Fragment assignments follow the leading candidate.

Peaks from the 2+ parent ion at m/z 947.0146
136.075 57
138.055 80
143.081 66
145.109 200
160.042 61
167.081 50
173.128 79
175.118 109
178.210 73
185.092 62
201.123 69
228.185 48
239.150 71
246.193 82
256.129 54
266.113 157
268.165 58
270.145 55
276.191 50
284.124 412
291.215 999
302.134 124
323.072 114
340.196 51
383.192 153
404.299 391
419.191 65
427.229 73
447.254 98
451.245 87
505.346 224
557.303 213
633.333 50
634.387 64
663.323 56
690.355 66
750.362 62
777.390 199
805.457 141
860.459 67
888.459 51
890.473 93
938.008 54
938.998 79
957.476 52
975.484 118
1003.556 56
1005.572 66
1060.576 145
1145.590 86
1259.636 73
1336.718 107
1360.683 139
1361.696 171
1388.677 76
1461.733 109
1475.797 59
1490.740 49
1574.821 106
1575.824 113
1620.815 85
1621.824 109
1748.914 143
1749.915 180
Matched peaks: 291.22 (y1 +K(+144.10)), 404.30 (y2 +L), 505.35 (y3 +T), 634.39 (y4 +E), 805.46 (y6 +GN), 1005.57 (y8 +SL), 1336.72 (y11 +PSF), 302.13 (b3 +(+42.01)-AST), 557.30 (b5 +VR), 888.46 (b8 +PSF), 975.48 (b9 +S), 1145.59 (b11 +LG), 1259.64 (b12 +N), 1388.68 (b13 +E), 1475.80 (y12-17), 284.12 (b3-18), 383.19 (b4-18), 957.48 (b9-18), 860.46 (a8), 1360.68 (a13), 938.01 (precursor-18^2), 167.08 (int PS-18), 173.13 (int TV-28), 185.09 (int PS), 201.12 (int TV), 419.19 (int PSFS), 145.11 (cleaved tag), 1361.70 (a13 isotope)
Candidates:
1. (+42.01)-ASTVRPSFSLGNETLK(+144.10) [99%]
Formula: C80[13C]3H137N22[15N]O27 | Error: +1.1 ppm | Explained intensity: 58% | Bond coverage: 10 of 15 | Protein: Xaa-Pro dipeptidase (Pepd, Q11136) | Protein's organism: Mus musculus | Observed mass: 1892.015 Da

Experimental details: Derived from Mus musculus. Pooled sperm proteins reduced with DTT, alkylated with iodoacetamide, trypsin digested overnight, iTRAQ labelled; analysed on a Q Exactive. The sample: material: sperm; itraq mix: Cmtm4 knockout and wild type. The digest was prepared with trypsin. The mass spectrometer was Q Exactive.